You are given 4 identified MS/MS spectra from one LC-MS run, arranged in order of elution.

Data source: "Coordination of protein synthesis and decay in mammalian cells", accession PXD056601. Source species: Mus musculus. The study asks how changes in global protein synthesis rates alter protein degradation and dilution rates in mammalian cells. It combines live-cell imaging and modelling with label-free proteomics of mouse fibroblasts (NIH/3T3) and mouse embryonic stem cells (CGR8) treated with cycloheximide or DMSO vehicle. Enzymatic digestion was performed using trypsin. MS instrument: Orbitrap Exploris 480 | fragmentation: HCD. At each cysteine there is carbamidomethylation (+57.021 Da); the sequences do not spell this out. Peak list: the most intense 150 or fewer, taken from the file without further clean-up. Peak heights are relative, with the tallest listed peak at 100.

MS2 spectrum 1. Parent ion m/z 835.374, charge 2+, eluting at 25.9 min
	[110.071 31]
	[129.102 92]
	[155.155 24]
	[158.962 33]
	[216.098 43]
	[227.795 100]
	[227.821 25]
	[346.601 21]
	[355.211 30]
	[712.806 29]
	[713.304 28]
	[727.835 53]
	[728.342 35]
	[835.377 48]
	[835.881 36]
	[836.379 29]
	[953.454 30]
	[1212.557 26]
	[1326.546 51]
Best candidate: SQKDEESSDATHHAK (0.90)
Assignments: 110.07 imm. H; 129.10 y1-H2O; 216.10 b2; 355.21 y3; 727.84 y13^2; 728.34 y13^2 M+1; 835.38 precursor^2; 835.88 precursor^2 M+1; 836.38 precursor^2 M+2; 953.45 y9; 1326.55 y12

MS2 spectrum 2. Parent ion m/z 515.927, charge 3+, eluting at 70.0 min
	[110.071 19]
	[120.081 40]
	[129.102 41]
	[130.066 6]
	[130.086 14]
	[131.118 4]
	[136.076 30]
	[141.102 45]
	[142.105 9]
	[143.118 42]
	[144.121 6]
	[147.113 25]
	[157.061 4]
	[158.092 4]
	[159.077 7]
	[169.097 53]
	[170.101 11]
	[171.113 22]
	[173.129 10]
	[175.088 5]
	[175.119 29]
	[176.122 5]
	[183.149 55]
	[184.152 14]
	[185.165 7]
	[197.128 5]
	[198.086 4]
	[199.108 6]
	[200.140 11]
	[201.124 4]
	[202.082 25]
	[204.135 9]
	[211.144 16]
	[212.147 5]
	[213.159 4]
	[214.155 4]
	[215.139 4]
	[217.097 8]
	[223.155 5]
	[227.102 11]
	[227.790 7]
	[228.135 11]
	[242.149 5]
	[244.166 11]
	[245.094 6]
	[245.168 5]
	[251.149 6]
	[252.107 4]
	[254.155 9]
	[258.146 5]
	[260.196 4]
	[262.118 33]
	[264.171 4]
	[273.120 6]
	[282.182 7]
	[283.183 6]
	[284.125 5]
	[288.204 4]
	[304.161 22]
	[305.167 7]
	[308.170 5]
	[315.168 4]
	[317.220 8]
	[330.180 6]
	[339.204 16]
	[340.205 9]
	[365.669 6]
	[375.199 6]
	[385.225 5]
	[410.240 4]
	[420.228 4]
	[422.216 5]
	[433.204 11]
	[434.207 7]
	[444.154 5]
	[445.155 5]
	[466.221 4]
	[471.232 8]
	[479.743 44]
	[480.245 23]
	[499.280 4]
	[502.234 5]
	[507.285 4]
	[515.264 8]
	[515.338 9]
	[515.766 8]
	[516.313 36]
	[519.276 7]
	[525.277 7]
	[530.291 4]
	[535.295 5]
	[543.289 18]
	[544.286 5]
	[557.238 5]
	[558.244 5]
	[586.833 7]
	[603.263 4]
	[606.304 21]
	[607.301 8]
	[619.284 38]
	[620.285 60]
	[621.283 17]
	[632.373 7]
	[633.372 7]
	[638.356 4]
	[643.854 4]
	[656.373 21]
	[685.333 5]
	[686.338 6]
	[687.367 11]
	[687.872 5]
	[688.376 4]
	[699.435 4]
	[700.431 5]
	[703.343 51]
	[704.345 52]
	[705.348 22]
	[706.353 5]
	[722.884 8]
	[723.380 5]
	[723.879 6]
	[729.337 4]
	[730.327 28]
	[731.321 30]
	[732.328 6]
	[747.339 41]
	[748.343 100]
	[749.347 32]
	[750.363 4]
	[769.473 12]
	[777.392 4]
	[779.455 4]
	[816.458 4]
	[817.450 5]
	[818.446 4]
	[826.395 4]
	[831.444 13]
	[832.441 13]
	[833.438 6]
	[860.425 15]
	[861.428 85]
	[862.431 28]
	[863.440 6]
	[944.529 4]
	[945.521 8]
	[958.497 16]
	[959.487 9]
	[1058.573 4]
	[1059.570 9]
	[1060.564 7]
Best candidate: GLHNLQNYSSDLGK (0.90)
Assignments: 110.07 imm. H; 129.10 y1-H2O; 130.09 y1-NH3; 136.08 imm. Y; 143.12 a2; 144.12 a2 M+1; 147.11 y1; 171.11 b2; 204.14 y2; 308.17 b3; 317.22 y3; 422.22 b4; 433.20 y8-H2O^2; 519.28 y5; 535.30 b5; 606.30 y6; 777.39 b7
Likely interfering peptide: APIQWEER, 2+, precursor 514.76. Ions: 169.10 b2; 175.12 y1; 282.18 b3; 304.16 y2; 410.24 b4; 619.28 y4; 747.34 y5; 860.43 y6

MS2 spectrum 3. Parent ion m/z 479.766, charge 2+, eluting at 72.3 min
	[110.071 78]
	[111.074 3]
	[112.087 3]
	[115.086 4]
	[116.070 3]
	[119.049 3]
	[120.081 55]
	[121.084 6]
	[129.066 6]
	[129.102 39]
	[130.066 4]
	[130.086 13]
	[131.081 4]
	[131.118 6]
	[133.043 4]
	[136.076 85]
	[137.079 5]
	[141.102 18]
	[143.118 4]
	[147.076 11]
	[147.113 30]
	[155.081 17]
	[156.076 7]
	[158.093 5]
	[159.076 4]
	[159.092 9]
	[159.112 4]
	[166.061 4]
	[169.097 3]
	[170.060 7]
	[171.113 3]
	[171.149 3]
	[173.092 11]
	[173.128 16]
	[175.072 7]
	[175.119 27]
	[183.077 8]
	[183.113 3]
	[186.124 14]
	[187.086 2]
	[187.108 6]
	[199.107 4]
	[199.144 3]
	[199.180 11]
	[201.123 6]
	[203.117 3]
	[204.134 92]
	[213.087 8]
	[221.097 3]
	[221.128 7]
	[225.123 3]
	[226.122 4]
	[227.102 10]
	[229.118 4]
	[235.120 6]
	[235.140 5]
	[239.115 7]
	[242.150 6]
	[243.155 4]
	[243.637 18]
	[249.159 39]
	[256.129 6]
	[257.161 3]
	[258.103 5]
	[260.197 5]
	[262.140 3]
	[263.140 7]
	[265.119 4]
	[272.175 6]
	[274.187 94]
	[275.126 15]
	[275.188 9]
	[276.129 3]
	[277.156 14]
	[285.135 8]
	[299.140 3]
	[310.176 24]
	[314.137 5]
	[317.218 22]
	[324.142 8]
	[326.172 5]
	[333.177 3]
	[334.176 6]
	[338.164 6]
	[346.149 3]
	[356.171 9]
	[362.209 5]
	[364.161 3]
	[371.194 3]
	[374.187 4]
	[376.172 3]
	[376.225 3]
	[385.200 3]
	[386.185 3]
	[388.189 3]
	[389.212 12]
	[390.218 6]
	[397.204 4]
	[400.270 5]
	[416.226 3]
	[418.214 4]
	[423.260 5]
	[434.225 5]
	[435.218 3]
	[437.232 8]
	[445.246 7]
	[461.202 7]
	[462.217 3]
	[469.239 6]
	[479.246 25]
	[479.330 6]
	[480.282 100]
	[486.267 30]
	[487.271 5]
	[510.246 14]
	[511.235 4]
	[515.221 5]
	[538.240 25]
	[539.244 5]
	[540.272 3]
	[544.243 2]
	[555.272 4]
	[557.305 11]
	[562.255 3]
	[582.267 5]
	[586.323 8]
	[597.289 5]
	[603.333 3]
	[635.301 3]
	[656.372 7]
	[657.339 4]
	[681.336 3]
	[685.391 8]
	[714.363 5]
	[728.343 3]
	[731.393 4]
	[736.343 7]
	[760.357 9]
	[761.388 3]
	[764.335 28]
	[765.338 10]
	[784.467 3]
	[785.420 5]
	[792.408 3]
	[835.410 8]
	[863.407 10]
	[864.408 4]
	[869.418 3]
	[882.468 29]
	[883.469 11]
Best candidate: SSVVYIYK (0.99)
Assignments: 129.10 y1-H2O; 130.09 y1-NH3; 136.08 imm. Y; 137.08 imm. Y M+1; 147.08 a2; 147.11 y1; 175.07 b2; 256.13 b3-H2O; 310.18 y2; 423.26 y3; 586.32 y4; 685.39 y5; 784.47 y6
Likely interfering peptide: EAAFHPEVAPDVR, 3+, precursor 479.91. Ions: 175.12 y1; 274.19 y2; 389.21 y3; 486.27 y4; 557.31 y5; 656.37 y6; 785.42 y7; 882.47 y8

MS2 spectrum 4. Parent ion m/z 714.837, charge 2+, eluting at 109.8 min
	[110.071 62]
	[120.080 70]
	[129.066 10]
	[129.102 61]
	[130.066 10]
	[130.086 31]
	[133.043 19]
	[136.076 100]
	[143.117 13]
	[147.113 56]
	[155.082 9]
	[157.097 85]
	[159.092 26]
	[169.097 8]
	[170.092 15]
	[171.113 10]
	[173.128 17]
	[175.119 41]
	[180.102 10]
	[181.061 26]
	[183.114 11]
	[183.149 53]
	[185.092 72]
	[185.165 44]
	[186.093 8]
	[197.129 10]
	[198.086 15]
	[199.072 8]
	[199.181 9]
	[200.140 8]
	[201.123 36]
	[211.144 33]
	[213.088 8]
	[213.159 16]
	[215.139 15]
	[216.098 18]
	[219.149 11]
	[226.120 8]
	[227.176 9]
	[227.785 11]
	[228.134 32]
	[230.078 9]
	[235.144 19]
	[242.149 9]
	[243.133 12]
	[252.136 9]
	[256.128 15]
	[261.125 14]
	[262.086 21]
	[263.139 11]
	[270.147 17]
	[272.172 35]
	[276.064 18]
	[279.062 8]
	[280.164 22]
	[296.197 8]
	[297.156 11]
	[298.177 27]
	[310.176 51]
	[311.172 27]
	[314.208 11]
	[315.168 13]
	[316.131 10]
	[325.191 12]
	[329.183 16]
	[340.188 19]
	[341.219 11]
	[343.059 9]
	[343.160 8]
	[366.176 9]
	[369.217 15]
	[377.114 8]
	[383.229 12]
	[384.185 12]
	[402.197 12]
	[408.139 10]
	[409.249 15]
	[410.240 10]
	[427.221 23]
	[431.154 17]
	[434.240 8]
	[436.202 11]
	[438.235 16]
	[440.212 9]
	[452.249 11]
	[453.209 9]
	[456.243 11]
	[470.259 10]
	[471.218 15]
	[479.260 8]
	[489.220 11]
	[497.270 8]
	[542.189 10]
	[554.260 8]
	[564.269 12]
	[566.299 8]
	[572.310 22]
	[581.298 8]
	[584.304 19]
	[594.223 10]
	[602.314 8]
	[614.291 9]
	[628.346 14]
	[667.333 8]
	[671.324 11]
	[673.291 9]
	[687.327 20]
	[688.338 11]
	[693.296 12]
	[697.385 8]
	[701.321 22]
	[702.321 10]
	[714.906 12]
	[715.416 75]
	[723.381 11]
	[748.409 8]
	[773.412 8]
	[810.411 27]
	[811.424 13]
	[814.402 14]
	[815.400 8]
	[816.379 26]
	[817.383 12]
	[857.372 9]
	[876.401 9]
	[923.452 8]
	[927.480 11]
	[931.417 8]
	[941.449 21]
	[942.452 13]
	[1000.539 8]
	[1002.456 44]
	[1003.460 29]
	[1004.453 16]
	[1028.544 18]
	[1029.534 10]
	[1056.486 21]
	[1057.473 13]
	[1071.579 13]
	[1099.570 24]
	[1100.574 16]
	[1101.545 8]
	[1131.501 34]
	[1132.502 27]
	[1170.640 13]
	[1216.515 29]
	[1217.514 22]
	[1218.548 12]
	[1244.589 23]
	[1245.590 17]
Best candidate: SPLEWEDYVYK (0.99)
Assignments: 129.10 y1-H2O; 130.09 y1-NH3; 136.08 imm. Y; 147.11 y1; 157.10 a2; 159.09 imm. W; 185.09 b2; 186.09 b2 M+1; 280.16 b3-H2O; 298.18 b3; 310.18 y2; 340.19 internal PLE; 408.14 internal EDY; 409.25 y3; 427.22 b4; 431.15 internal WED; 572.31 y4; 594.22 internal WEDY; 614.29 y9-NH3^2; 671.32 y10^2; 687.33 y5; 816.38 y6; 817.38 y6 M+1; 857.37 b7; 1002.46 y7; 1003.46 y7 M+1; 1131.50 y8; 1132.50 y8 M+1; 1244.59 y9; 1245.59 y9 M+1